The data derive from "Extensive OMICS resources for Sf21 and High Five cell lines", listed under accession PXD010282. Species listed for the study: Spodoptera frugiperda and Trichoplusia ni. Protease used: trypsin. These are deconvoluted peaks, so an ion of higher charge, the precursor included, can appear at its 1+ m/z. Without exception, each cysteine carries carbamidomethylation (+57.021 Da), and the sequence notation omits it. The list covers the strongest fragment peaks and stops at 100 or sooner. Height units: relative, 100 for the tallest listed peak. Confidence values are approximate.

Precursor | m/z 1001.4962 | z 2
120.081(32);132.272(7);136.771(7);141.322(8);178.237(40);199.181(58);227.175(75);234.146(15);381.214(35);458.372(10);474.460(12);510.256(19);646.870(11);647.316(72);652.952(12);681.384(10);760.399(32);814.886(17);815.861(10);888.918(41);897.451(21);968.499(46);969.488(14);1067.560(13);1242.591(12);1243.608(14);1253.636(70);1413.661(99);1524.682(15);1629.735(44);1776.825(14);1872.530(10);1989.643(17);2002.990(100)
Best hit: LLFSQCGEVAHIHEFSK
How sure: 99%
Modified residues: only the fixed ones | Monoisotopic mass: 2000.9778 Da | Error: +0.0 ppm | Share of listed intensity explained: 62% | Backbone bonds with an ion: 12 of 16 | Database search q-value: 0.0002 | Protein match: Uncharacterized protein LOC113493678 isoform X1 (LOC113493678, A0A7E5VGM4) | Position in protein: 195-211 | Measured neutral mass: 2000.978 Da
Peak annotations:
234.146  y2
381.214  y3
510.256  y4
647.316  y5
760.399  y6
897.451  y7
968.499  y8
1067.560  y9
1253.636  y11
1413.661  y12
814.886  y14^2+
227.175  b2
1242.591  b11
1524.682  y13-NH3
199.181  a2
120.081  immonium F